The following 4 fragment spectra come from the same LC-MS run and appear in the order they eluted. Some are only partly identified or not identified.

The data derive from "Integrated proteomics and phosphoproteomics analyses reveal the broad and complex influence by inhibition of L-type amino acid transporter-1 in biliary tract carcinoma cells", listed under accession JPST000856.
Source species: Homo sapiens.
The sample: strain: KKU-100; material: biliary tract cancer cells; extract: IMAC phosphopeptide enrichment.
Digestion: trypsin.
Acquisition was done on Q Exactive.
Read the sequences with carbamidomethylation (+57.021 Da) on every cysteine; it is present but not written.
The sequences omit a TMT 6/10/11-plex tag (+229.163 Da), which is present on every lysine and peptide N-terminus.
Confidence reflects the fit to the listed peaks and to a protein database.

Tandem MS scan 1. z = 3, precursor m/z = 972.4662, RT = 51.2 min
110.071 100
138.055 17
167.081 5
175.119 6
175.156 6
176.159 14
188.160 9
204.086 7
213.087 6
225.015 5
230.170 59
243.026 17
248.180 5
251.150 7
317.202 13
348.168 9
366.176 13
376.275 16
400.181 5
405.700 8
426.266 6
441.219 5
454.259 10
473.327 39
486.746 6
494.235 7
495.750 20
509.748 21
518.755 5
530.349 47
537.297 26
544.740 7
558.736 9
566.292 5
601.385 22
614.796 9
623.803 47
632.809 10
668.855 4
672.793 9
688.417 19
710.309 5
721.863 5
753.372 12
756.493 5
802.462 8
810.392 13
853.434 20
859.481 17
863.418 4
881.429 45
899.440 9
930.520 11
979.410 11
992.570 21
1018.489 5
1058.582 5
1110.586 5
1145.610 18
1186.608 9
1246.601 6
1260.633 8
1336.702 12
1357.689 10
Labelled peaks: 376.28 y1 +K; 473.33 y2 +P; 530.35 y3 +G; 601.39 y4 +A; 688.42 y5 +S; 802.46 y6 +N; 859.48 y7 +G; 930.52 y8 +A; 1058.58 y10 +GA; 1145.61 y11 +S; 317.20 b1 +S; 454.26 b2 +H; 979.41 b7; 558.74 b8++ +H; 672.79 b10++ +LD; 537.30 b3-H3PO4; 753.37 b5-H3PO4; 810.39 b6-H3PO4; 405.70 b6-H3PO4++; 881.43 b7-H3PO4; 441.22 b7-H3PO4++; 1018.49 b8-H3PO4; 509.75 b8-H3PO4++; 566.29 b9-H3PO4++; 1246.60 b10-H3PO4; 623.80 b10-H3PO4++; 426.27 a2; 251.15 internal HL; 366.18 internal HLD; 400.18 internal TPNS; 110.07 H immonium; 230.17 cleaved tag
Possible peptides:
1) SHT(+79.97)SEGAHLDITPNSGAAGNSAGPK selected as M+1 (0.70)
2) SHTS(+79.97)EGAHLDITPNSGAAGNSAGPK selected as M+1 (0.30)
Protein's organism: Homo sapiens | Precursor neutral mass: 2914.377 Da (M+1 peak)

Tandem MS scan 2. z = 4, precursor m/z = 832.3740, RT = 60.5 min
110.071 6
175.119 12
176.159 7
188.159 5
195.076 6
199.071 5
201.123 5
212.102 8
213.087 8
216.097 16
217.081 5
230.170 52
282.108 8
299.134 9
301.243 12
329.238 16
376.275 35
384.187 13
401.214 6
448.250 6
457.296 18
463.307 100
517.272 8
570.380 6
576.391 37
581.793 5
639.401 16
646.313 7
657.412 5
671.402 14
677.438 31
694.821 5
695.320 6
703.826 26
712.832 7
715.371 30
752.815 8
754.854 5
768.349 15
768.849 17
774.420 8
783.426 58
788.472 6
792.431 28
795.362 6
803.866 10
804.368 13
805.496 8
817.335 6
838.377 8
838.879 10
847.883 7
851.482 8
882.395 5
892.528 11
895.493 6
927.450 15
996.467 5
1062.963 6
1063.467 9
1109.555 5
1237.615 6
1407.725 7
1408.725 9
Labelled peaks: 376.28 y1 +K; 463.31 y2 +S; 576.39 y3 +I; 677.44 y4 +T; 805.50 y5 +Q; 892.53 y6 +S; 671.40 b4; 895.49 b6 +SH; 448.25 b6++; 788.47 y5-NH3; 752.82 b11-H3PO4++; 817.34 b12-H3PO4++; 110.07 H immonium; 230.17 cleaved tag
Possible peptides:
1) GLRDSHS(+79.97)S(+79.97)EEDEASSQTDLSQTISK selected as M+1 (0.75)
Precursor neutral mass: 3325.467 Da (M+1 peak)

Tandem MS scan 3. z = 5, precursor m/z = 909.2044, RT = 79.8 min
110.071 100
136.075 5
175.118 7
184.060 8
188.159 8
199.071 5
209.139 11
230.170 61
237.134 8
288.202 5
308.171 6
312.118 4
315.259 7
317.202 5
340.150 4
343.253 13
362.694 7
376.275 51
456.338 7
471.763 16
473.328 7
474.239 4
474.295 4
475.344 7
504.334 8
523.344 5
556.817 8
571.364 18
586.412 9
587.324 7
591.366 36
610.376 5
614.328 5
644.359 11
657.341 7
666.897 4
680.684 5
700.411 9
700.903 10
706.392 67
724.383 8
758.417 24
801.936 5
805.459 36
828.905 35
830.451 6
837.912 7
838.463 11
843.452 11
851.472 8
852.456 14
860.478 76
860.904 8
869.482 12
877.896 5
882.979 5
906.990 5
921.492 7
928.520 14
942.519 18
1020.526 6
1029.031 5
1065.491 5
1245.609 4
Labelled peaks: 376.28 y1 +K; 504.33 y2 +Q; 591.37 y3 +S; 706.39 y4 +D; 805.46 y5 +V; 942.52 y6 +H; 471.76 y6++; 556.82 y8++ +GI; 614.33 y9++ +D; 343.25 b1 +I; 456.34 b2 +L; 571.36 b3 +D; 700.41 b4 +E; 928.52 b6 +LD; 700.90 b8++ +KD; 758.42 b9++ +D; 801.94 b10++ +S; 852.46 b11++ +T; 657.34 b13+++ +HE; 1029.03 b14++ +S; 843.45 b11-H2O++; 315.26 a1; 209.14 internal HV-CO; 237.13 internal HV; 308.17 internal GIH; 110.07 H immonium; 230.17 cleaved tag
Possible peptides:
1) ILDELDKDDSTHESLS(+79.97)QES(+79.97)ES(+79.97)EEDGIHVDSQK (0.25)
2) ILDELDKDDSTHES(+79.97)LS(+79.97)QES(+79.97)ESEEDGIHVDSQK (0.15)
3) ILDELDKDDSTHES(+79.97)LSQES(+79.97)ES(+79.97)EEDGIHVDSQK (0.15)
4) ILDELDKDDSTHES(+79.97)LS(+79.97)QESES(+79.97)EEDGIHVDSQK (0.10)
Precursor neutral mass: 4540.986 Da

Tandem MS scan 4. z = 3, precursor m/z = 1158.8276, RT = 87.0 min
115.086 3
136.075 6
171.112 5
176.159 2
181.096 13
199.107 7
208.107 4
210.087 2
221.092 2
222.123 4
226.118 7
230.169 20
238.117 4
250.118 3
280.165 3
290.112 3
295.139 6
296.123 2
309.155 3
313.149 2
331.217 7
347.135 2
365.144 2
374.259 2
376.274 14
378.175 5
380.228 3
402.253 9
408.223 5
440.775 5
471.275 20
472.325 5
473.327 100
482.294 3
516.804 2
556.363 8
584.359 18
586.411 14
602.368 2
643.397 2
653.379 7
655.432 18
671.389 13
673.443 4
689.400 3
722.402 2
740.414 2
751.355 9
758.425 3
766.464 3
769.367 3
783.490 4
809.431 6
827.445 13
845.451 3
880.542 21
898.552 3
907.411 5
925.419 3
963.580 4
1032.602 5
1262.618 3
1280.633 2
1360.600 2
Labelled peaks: 376.27 y1 +K; 473.33 y2 +P; 586.41 y3 +L; 331.22 b1 +T; 402.25 b2 +A; 602.37 b4 +SI; 689.40 b5 +S; 655.43 y4-H3PO4; 783.49 y5-H3PO4; 880.54 y6-H3PO4; 440.78 y6-H3PO4++; 471.28 b3-H2O; 584.36 b4-H2O; 671.39 b5-H2O; 758.43 b6-H2O; 845.45 b7-H3PO4; 925.42 b7-H2O; 374.26 a2; 171.11 internal PT-CO; 181.10 internal PT-H2O; 199.11 internal PT; 221.09 internal YG; 226.12 internal PQ; 365.14 internal GSYG; 136.08 Y immonium; 230.17 cleaved tag
Possible peptides:
1) TASISSS(+79.97)PS(+79.97)EGT(+79.97)PTVGSYGCTPQS(+79.97)LPK (0.15)
2) TAS(+79.97)ISSS(+79.97)PS(+79.97)EGT(+79.97)PTVGSYGCTPQSLPK (0.10)
3) TAS(+79.97)ISSSPS(+79.97)EGT(+79.97)PT(+79.97)VGSYGCTPQSLPK (0.10)
4) TASISSS(+79.97)PS(+79.97)EGT(+79.97)PTVGSYGCT(+79.97)PQSLPK (0.10)
Precursor neutral mass: 3473.461 Da